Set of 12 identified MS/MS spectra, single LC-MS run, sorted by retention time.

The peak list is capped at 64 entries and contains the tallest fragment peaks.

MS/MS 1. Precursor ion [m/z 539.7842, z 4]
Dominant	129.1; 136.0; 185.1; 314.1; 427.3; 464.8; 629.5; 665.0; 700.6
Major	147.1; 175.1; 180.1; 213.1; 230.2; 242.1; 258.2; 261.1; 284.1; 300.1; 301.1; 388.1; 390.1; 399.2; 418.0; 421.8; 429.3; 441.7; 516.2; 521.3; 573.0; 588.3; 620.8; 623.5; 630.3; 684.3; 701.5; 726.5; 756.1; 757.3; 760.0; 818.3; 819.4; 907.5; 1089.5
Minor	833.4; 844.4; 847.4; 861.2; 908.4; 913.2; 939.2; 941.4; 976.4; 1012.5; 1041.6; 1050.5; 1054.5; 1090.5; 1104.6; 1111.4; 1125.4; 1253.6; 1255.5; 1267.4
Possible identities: {"KEEELQAALARGDEEVLQK": "99%"}
Chemical formula: C91H154N26O34; Monoisotopic mass: 2155.1121 Da; Mass error: -2.0 ppm; Explained intensity: 30%; Neutral mass: 2155.108 Da
Fragment annotation: y1 147.1, y3 388.1, y10(2+) 573.0, y12(2+) 665.0, y13(2+) 700.6, b2 258.2, b4 516.2, b9 1012.5, b11(2+) 620.8, y1-H2O 129.1, a2 230.2, y11(2+) or b5 629.5

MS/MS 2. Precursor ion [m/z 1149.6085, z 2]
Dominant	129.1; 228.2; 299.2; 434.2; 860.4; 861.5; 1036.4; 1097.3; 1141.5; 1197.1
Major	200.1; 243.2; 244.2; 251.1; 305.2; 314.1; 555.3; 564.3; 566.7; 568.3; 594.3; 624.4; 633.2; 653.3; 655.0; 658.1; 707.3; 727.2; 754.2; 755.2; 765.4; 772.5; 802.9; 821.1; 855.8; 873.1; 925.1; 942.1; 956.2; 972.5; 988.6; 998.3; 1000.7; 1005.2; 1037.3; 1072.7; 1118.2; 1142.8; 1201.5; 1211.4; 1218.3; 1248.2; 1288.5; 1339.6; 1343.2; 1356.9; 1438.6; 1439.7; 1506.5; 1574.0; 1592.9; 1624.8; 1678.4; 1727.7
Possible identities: {"NLAVGHDNYIELVANLKEGTK": "99%"}
Chemical formula: C101H164N28O33; Monoisotopic mass: 2297.2016 Da; Mass error: +0.4 ppm; Explained intensity: 42%; Neutral mass: 2297.202 Da
Fragment annotation: y3 305.2, y4 434.2, y8 860.4, y10 1072.7, y11 1201.5, y12(2+) 658.1, y18(2+) 1000.7, y19(2+) 1036.4, b2 228.2, b3 299.2, b7 707.3, b8 821.1, b10 1097.3, b12 1339.6, b13 1438.6, y1-H2O 129.1, y7-NH3 772.5, y17-H2O(2+) 942.1, a2 200.1, a6 564.3, precursor-NH3(2+) 1141.5

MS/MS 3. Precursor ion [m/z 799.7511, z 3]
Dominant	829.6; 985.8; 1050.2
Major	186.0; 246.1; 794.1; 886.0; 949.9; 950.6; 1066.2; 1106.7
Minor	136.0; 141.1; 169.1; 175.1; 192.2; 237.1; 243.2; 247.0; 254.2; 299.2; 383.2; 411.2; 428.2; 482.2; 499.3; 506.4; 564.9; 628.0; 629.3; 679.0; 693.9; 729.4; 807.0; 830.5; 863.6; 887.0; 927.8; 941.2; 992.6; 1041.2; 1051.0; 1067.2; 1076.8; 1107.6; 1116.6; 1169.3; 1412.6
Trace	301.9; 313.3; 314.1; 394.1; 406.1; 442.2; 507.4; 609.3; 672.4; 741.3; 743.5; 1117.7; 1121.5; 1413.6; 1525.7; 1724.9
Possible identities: {"ANLEAQIAEAEERGELALKDAR": "99%"}
Chemical formula: C100H169N31O37; Monoisotopic mass: 2396.2296 Da; Mass error: +0.8 ppm; Explained intensity: 64%; Neutral mass: 2396.231 Da
Fragment annotation: y1 175.1, y2 246.1, y5(2+) 301.9, y10(2+) 564.9, y11(2+) 629.3, y12(2+) 693.9, y13(2+) 729.4, y15(2+) 829.6, y16(2+) 886.0, y17(2+) 949.9, y18(2+) 985.8, y19(2+) 1050.2, y20(2+) 1106.7, b2 186.0, b3 299.2, b4 428.2, b5 499.3, b16 1724.9, b20(2+) 1076.8, y17-H2O(2+) 941.2, y19-H2O(2+) 1041.2, b2-NH3 169.1, b4-NH3 411.2, b5-NH3 482.2, b6-H2O 609.3

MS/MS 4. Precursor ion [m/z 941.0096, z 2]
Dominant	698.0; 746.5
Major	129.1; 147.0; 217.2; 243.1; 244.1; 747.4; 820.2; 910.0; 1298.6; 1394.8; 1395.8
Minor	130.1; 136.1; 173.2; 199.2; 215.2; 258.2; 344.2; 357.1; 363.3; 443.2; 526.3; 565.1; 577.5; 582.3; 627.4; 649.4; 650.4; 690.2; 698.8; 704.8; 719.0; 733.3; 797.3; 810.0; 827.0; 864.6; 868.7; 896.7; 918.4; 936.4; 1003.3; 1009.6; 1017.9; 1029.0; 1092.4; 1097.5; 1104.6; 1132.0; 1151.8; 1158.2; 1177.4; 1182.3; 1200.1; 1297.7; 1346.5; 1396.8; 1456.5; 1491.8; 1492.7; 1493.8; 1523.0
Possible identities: {"IEFPPPNEEARLDILK": "90%"}
Chemical formula: C86H137N21O26; Monoisotopic mass: 1880.0044 Da; Mass error: +0.2 ppm; Explained intensity: 39%; Neutral mass: 1880.005 Da
Fragment annotation: y1 147.0, y11 1297.7, y11(2+) 649.4, y12 1394.8, y12(2+) 698.0, y13 1491.8, y13(2+) 746.5, y14(2+) 820.2, b2 243.1, y1-H2O 129.1, a2 215.2, y12 iso1 1395.8, y13 iso1 1492.7

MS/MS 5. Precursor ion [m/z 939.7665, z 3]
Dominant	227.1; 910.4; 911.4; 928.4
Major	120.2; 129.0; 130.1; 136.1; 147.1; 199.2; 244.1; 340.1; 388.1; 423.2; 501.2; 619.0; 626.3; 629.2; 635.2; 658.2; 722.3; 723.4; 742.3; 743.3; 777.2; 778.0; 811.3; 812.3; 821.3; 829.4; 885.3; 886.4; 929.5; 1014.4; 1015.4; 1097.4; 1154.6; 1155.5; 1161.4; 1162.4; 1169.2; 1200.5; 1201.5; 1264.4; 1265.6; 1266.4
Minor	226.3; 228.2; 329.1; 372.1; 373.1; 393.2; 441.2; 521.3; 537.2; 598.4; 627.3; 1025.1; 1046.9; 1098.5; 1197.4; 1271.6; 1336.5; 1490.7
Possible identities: {"AYHEQLSVPEITNACFEYSNQM(+15.99)VK": "99%"}
Chemical formula: C123H185N31O41S2; Monoisotopic mass: 2816.2786 Da; Mass error: -0.3 ppm; Explained intensity: 54%; Neutral mass: 2816.278 Da
Fragment annotation: y1 147.1, y3 393.2, y4 521.3, y5 635.2, y6 722.3, y7 885.3, y8 1014.4, y9 1161.4, y10 1264.4, b3 372.1, b4 501.2, b5 629.2, b6 742.3, b8 928.4, b10 1154.6, b14(2+) 777.2, b23(2+) 1336.5, y1-H2O 129.0, b7-H2O 811.3, b8-H2O 910.4, imm. F 120.2, imm. Y 136.1, y6 iso1 723.4, b6 iso1 743.3, y7 iso1 886.4, b8 iso1 929.5, y8 iso1 1015.4, b10 iso1 1155.5, y9 iso1 1162.4

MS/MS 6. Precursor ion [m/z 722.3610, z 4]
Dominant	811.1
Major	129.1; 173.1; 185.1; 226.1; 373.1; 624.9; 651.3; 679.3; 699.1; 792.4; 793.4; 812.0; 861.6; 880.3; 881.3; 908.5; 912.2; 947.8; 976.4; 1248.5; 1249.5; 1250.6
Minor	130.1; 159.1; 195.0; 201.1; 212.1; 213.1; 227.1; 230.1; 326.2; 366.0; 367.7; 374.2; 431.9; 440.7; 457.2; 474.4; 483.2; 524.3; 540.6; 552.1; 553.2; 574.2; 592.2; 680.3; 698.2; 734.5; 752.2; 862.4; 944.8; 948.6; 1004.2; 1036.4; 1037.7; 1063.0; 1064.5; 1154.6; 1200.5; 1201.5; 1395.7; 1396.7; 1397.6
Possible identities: {"GHNGWVTQIATTPQFPDMILSSSRDK": "99%"}
Chemical formula: C126H196N36O40S; Monoisotopic mass: 2885.4130 Da; Mass error: +0.6 ppm; Explained intensity: 52%; Neutral mass: 2885.415 Da
Fragment annotation: y5 592.2, y6 679.3, y7 792.4, y9 1036.4, y11 1248.5, y12 1395.7, y12(2+) 698.2, y14(2+) 811.1, y15(2+) 861.6, y16(2+) 912.2, y17(2+) 947.8, y18(2+) 1004.2, b2 195.0, b4 366.0, b5 552.1, b6 651.3, b6(2+) 326.2, b7 752.2, b8 880.3, b8(2+) 440.7, b10 1064.5, y1-H2O 129.1, y5-H2O 574.2, b9-NH3 976.4, y11(2+) or b12-H2O(2+) 624.9, imm. W 159.1, b5 iso1 553.2, y11 iso1 1249.5

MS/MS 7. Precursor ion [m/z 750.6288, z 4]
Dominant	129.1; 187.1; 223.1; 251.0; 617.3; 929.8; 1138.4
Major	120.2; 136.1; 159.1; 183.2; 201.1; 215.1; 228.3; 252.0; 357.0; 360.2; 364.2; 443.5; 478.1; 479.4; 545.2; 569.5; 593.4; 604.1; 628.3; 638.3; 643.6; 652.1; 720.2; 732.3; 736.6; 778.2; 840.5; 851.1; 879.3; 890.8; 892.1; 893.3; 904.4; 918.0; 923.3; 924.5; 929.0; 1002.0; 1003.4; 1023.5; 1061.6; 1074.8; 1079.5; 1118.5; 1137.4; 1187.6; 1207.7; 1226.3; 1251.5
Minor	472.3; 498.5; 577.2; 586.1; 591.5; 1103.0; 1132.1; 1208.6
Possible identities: {"TLFVRGLSEDTTEETLKEAFDGSINAR": "90%"}
Chemical formula: C129H207N35O47; Monoisotopic mass: 2998.4884 Da; Mass error: -0.8 ppm; Explained intensity: 24%; Neutral mass: 2998.486 Da
Fragment annotation: y3 360.2, y7 732.3, y8 879.3, y10 1079.5, y11 1207.7, y16(2+) 890.8, b2 215.1, b9 1003.4, b10 1118.5, a2 187.1, y6 or b5 617.3, y15(2+) or b15(2+) 840.5, imm. F 120.2, y11 iso1 1208.6

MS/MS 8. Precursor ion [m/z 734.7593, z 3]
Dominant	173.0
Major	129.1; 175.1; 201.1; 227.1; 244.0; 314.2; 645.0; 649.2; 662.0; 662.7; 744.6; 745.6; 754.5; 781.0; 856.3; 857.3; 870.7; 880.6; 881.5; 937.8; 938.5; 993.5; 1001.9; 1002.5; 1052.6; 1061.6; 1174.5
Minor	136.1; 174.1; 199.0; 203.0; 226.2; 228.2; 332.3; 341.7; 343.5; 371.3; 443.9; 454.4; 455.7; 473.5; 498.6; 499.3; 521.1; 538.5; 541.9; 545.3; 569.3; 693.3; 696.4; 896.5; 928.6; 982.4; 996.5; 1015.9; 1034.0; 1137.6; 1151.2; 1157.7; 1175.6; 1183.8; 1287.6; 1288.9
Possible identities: {"SLQDSLASLILDTKDLTIKK": "90%"}
Chemical formula: C97H172N24O33; Monoisotopic mass: 2201.2519 Da; Mass error: +1.9 ppm; Explained intensity: 30%; Neutral mass: 2201.256 Da
Fragment annotation: y9 1061.6, y10 1174.5, y11 1287.6, y13(2+) 744.6, y17(2+) 937.8, y18(2+) 1001.9, b2 201.1, y1-H2O 129.1, y3-NH3 371.3, a2 173.0, y8-H2O or y17-H2O(2+) 928.6, y10 iso1 1175.6

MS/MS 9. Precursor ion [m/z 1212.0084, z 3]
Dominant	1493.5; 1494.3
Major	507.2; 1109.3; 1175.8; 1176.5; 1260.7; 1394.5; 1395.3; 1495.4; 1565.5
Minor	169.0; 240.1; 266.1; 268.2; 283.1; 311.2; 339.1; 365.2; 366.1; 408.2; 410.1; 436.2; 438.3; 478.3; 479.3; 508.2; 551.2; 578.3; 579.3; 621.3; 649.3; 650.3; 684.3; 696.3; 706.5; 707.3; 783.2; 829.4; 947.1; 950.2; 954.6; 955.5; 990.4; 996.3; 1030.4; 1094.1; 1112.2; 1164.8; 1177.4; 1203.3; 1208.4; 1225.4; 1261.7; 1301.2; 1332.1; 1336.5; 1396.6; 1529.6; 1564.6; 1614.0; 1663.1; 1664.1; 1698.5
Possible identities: {"AAPAPVAAPTPAVAVPSPAVAAVPSGVFTDVPISNIRR": "90%"}
Chemical formula: C165H269N45O47; Monoisotopic mass: 3633.0043 Da; Mass error: -0.2 ppm; Explained intensity: 36%; Neutral mass: 3633.003 Da
Fragment annotation: y8 954.6, y18(2+) 950.2, y23(2+) 1175.8, y24(2+) 1225.4, y25(2+) 1260.7, y28(2+) 1394.5, y30(2+) 1493.5, y32(2+) 1564.6, y33(2+) 1614.0, b3 240.1, b4 311.2, b5 408.2, b6 507.2, b7 578.3, b8 649.3, y26-H2O(2+) 1301.2, a4 283.1, b6 iso1 508.2, b7 iso1 579.3, b8 iso1 650.3, y8 iso1 955.5

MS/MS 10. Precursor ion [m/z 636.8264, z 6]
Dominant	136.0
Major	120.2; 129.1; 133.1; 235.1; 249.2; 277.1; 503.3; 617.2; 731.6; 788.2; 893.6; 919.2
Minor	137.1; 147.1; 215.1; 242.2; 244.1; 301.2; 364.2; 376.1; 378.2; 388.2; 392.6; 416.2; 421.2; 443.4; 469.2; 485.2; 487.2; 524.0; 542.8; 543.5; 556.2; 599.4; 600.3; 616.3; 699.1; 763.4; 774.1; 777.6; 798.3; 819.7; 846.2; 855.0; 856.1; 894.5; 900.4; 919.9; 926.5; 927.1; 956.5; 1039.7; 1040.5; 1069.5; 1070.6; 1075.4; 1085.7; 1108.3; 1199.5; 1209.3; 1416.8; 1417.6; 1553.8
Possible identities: {"YVDQGGNKRPGAFAIYLEPWHYDVFEFLDLKK": "99%"}
Chemical formula: C182H259N43O48; Monoisotopic mass: 3814.9148 Da; Mass error: -0.0 ppm; Explained intensity: 51%; Neutral mass: 3814.915 Da
Fragment annotation: y1 147.1, y3 388.2, y4 503.3, y5 616.3, y6 763.4, y11 1416.8, y12 1553.8, y12(2+) 777.6, y14(2+) 919.2, y16(2+) 1040.5, b3 378.2, b14(2+) 731.6, b15(2+) 788.2, b23(3+) 893.6, y1-H2O 129.1, y4-H2O 485.2, y5-NH3 599.4, a2 235.1, imm. F 120.2, imm. Y 136.0

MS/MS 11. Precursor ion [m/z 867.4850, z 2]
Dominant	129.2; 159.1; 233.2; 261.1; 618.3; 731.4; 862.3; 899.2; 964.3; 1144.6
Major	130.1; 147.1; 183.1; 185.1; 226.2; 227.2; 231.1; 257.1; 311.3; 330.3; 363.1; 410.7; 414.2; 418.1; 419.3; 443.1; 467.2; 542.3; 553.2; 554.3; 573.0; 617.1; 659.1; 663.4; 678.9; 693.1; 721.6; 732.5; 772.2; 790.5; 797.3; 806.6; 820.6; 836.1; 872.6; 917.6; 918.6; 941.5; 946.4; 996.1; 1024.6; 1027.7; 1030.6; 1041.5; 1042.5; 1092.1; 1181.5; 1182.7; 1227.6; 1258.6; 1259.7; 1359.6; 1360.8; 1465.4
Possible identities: {"IFNTNNLWISLSAIK": "99%"}
Chemical formula: C81H128N20O22; Monoisotopic mass: 1732.9512 Da; Mass error: +2.4 ppm; Explained intensity: 26%; Neutral mass: 1732.955 Da
Fragment annotation: y1 147.1, y4 418.1, y6 618.3, y7 731.4, y8 917.6, y9 1030.6, y10 1144.6, y10(2+) 573.0, y11 1258.6, y12 1359.6, b2 261.1, a2 233.2, imm. W 159.1, y12 iso1 1360.8

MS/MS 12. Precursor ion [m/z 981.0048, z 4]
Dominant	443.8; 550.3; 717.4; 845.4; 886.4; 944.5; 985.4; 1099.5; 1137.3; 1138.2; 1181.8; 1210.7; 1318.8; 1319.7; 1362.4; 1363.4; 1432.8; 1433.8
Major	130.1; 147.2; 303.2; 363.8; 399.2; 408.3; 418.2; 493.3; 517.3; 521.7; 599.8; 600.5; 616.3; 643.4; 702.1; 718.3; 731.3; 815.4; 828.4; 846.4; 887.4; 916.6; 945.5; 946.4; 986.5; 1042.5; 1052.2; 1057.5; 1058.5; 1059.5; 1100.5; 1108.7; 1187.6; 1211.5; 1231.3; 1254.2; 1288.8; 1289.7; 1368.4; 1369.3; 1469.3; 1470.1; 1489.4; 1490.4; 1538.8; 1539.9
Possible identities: {"RGTGGVDTAAVGGVFDVSNADRLGFSEVELVQTVVDGVK": "99%"}
Chemical formula: C169H274N48O59; Monoisotopic mass: 3919.9916 Da; Mass error: -0.4 ppm; Explained intensity: 73%; Neutral mass: 3919.990 Da
Fragment annotation: y1 147.2, y3 303.2, y4 418.2, y5 517.3, y6 616.3, y7 717.4, y8 845.4, y9 944.5, y10 1057.5, y22(2+) 1181.8, y23(2+) 1231.3, y24(2+) 1288.8, y25(2+) 1362.4, b9 815.4, b9(2+) 408.3, b10 886.4, b10(2+) 443.8, b11 985.4, b11(2+) 493.3, b12 1042.5, b12(2+) 521.7, b13 1099.5, b13(2+) 550.3, b14(2+) 599.8, b16(2+) 731.3, b20(2+) 916.6, b22(2+) 1052.2, b23(2+) 1108.7, b24(2+) 1137.3, b25(2+) 1210.7, b26(2+) 1254.2, b27(2+) 1318.8, b28(2+) 1368.4, b29(2+) 1432.8, b30(2+) 1489.4, b31(2+) 1538.8, b8-H2O(2+) 363.8, y12(2+) or b7 643.4, y7 iso1 718.3, y8 iso1 846.4, b10 iso1 887.4, y9 iso1 945.5, b11 iso1 986.5, y10 iso1 1058.5, b13 iso1 1100.5

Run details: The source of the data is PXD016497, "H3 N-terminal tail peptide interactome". Species of origin: Xenopus laevis. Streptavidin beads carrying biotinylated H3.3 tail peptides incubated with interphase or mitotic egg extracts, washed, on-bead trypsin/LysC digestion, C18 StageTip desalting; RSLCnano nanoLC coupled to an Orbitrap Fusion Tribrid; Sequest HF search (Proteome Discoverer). Experimental condition: material: egg extract; extract: biotinylated H3.3 N-terminal tail peptide pull-down, streptavidin beads. Enzyme used for proteolysis: trypsin. Fragmentation: HCD. Expect fragment mass errors of up to 0.5 m/z.